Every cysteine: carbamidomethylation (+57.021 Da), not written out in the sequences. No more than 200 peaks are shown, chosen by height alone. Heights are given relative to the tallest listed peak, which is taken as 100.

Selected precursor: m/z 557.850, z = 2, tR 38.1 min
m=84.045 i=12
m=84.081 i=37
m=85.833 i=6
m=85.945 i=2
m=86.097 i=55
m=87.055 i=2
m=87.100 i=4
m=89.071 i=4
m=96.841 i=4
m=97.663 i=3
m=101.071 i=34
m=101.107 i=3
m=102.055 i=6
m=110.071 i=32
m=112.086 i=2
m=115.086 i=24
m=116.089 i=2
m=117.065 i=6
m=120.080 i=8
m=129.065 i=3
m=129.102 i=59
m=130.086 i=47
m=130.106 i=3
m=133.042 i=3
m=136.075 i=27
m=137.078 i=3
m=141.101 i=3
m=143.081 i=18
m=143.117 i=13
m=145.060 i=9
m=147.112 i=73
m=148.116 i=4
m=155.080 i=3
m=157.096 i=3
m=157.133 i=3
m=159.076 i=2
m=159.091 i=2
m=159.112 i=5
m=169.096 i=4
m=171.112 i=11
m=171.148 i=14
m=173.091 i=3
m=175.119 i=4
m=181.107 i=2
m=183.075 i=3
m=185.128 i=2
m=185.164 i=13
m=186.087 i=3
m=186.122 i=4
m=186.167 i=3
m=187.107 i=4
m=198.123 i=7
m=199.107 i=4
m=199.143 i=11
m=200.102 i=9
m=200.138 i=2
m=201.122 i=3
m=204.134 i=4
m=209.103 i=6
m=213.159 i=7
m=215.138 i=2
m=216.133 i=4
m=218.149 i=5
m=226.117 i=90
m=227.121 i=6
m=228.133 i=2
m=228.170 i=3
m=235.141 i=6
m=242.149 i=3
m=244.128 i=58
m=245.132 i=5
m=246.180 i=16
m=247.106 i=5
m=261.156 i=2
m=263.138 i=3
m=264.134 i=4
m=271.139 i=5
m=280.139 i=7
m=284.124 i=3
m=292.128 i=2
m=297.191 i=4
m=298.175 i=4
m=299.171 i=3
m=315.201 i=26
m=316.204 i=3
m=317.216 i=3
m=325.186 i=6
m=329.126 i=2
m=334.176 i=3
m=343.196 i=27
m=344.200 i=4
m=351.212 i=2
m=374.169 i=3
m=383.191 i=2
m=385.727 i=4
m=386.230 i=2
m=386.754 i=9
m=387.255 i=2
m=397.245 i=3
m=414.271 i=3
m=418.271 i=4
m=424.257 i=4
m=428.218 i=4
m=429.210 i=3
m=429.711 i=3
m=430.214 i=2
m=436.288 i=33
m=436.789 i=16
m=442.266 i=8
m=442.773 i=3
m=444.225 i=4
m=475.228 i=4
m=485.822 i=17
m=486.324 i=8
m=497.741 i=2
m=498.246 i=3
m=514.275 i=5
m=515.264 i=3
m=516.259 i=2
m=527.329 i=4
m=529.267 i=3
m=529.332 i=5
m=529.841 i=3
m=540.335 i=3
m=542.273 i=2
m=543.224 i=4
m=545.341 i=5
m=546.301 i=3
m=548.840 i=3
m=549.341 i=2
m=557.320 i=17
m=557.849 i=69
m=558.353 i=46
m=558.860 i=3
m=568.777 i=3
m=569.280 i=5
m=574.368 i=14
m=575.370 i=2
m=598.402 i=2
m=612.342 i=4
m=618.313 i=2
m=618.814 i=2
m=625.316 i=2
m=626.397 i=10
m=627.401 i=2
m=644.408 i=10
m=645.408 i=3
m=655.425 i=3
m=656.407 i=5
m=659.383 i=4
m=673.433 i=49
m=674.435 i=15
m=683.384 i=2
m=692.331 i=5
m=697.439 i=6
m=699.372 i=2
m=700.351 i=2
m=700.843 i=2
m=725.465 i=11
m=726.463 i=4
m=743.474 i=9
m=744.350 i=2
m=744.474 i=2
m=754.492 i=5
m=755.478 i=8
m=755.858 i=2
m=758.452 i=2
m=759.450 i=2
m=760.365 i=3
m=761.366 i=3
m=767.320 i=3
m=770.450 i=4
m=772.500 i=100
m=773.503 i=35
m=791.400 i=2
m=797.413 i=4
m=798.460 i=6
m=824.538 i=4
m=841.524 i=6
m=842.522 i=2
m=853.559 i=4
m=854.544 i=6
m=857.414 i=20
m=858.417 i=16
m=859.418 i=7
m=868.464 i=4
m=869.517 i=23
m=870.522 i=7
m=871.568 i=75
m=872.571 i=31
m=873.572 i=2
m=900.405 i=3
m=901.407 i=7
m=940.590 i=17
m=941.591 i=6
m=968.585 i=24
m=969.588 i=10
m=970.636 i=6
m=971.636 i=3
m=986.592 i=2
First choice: GSVVVVRTAVK (confidence 99%)
Chemical formula: C49H91N15O14
Matched intensity: 64%
Order taken from the database: none
Peaks accounted for:
imm. K-17	84.081
imm. K	101.107
imm. R-17	112.086
a2	117.065
y1-18	129.102
y1-17	130.086
y1-18 13C	130.106
AV-28 internal	143.117
b2	145.060
y1	147.112
y1 13C	148.116
TA-18 internal	155.080
SV-28 internal	159.112
SV-18 internal	169.096
AV internal	171.112
VV-28 internal	171.148
TA internal	173.091
SV internal	187.107
VV internal	199.143
a3	216.133
b3-18	226.117
b3-18 13C	227.121
y2-18	228.170
b3	244.128
b3 13C	245.132
y2	246.180
a4	315.201
a4 13C	316.204
y3	317.216
b4-18	325.186
b4	343.196
b4 13C	344.200
y7(2+)	386.754
y7(2+) 13C	387.255
a5	414.271
b5-18	424.257
y8(2+)	436.288
y8(2+) 13C	436.789
b5	442.266
y9(2+)	485.822
y9(2+) 13C	486.324
y10(2+)	529.332
p-18(2+)	548.840
p-18(2+) 13C	549.341
p(2+)	557.849
p(2+) 13C	558.353
y5	574.368
y5 13C	575.370
y6-18	655.425
y6-17	656.407
y6	673.433
y6 13C	674.435
b7	697.439
y7-18	754.492
y7-17	755.478
y7	772.500
y7 13C	773.503
a9	841.524
a9 13C	842.522
y8-18	853.559
y8-17	854.544
b9	869.517
b9 13C	870.522
y8	871.568
y8 13C	872.571
y8 13C2	873.572
a10	940.590
a10 13C	941.591
b10	968.585
b10 13C	969.588
y9	970.636
y9 13C	971.636

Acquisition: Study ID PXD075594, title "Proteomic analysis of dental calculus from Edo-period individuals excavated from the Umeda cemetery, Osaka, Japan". The sample: organism: Homo sapiens; material: dental calculus (archaeological). The proteins had been digested by trypsin. For these measurements the instrument was Q Exactive Plus and fragmentation was done by HCD.